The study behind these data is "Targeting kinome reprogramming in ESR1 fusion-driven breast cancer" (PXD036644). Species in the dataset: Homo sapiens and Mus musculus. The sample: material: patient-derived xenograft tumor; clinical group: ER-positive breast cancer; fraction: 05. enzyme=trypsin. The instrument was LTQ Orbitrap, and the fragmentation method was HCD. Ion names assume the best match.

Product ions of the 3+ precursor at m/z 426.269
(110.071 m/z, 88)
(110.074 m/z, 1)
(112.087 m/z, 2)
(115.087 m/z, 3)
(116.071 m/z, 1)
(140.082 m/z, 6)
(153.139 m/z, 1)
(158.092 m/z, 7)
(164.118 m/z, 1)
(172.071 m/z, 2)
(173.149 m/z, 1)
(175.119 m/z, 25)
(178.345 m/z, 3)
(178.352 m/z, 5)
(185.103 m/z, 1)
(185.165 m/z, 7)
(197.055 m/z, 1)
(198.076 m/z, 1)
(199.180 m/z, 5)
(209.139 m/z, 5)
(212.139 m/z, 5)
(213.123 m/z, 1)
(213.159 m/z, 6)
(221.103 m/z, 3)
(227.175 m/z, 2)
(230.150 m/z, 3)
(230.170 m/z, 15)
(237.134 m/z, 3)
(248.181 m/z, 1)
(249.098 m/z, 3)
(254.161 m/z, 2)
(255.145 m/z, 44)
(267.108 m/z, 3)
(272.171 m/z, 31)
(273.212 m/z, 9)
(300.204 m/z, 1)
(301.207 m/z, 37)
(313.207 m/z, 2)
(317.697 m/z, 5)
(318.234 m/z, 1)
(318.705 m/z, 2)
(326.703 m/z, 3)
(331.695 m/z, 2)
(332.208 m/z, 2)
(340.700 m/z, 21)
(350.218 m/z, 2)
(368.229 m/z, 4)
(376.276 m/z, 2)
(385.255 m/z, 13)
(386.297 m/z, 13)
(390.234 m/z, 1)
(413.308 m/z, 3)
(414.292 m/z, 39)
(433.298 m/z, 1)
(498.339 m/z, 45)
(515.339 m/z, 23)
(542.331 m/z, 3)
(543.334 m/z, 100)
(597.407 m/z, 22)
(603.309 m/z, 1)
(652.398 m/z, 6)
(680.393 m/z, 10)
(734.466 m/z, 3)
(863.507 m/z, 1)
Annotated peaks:
| m/z | ion |
|---|---|
| 110.071 | imm(H) |
| 112.087 | imm(R-NH3) |
| 158.092 | y1-NH3 |
| 175.119 | y1 |
| 185.165 | internal VI-CO |
| 199.180 | internal II-CO |
| 209.139 | internal HV-CO |
| 213.159 | internal VI |
| 227.175 | internal II |
| 230.170 | whole tag |
| 237.134 | internal HV |
| 249.098 | internal EH-H2O |
| 254.161 | y2-H2O |
| 255.145 | y2-NH3 |
| 267.108 | internal EH |
| 272.171 | y2 |
| 273.212 | a1 |
| 301.207 | b1 |
| 331.695 | b4-H2O++ |
| 340.700 | b4++ |
| 350.218 | internal HVI |
| 368.229 | y3-NH3 |
| 385.255 | y3 |
| 386.297 | a2 |
| 390.234 | b5++ |
| 414.292 | b2 |
| 498.339 | y4 |
| 515.339 | a3 |
| 543.334 | b3 |
| 597.407 | y5 |
| 652.398 | a4 |
| 680.393 | b4 |
| 734.466 | y6 |
| 863.507 | y7 |
What it could be:
- [TMT6plex]-AIEHVIIPR, firm, 99%
Share of listed intensity explained: 90% | Cleavages seen: 8 of 8 | Neutral mass: 1275.785 Da | Order not fixed by the main ion series: none